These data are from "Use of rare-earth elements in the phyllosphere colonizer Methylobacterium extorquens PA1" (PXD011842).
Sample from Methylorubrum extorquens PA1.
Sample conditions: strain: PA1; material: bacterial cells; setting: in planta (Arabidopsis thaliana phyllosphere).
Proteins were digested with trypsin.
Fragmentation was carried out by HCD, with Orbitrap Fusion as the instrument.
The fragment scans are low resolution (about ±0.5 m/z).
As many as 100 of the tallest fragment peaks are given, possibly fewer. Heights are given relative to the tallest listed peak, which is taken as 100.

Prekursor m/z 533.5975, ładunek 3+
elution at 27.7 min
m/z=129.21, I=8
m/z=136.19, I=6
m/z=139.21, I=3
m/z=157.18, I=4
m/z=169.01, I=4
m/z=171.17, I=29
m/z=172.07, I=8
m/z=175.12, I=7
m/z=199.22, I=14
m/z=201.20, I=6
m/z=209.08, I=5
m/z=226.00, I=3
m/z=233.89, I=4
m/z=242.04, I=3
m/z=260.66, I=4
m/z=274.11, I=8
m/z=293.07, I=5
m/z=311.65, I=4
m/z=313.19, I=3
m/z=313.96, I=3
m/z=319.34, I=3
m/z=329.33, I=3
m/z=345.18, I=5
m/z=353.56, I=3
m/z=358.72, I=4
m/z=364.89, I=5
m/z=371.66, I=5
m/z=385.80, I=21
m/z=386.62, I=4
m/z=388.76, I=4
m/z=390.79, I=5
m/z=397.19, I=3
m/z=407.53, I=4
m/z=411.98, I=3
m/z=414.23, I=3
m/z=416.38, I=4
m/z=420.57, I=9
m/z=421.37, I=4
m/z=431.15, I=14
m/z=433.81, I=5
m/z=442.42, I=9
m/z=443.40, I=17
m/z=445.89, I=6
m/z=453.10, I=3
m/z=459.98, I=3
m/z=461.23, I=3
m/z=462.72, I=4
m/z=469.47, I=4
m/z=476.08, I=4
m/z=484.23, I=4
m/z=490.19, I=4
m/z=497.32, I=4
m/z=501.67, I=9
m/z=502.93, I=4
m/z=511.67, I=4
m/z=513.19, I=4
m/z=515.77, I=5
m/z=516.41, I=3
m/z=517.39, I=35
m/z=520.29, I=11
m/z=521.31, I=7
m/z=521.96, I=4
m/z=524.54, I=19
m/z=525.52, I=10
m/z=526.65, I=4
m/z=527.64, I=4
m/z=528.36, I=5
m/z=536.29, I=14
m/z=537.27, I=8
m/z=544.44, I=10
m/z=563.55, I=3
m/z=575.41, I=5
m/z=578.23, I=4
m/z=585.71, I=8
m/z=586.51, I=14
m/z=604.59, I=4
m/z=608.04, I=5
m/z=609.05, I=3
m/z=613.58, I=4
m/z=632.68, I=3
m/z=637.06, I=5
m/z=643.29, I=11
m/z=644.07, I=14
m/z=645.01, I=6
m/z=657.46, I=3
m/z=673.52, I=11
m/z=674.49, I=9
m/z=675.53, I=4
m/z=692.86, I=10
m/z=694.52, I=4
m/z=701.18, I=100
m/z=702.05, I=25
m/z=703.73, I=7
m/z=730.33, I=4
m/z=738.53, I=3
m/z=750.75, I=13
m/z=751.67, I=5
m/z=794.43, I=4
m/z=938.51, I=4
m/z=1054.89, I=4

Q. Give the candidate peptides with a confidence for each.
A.
#1 VVDDVADDGGPREVR, probability 0.99

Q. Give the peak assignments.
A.
- a2, 171.17
- y1, 175.12
- b2, 199.22
- y2, 274.11
- y7²⁺, 385.80
- y8²⁺, 443.40
- b5, 528.36
- y10²⁺, 536.29
- y12²⁺, 643.29
- y13²⁺, 701.18
- y14²⁺, 750.75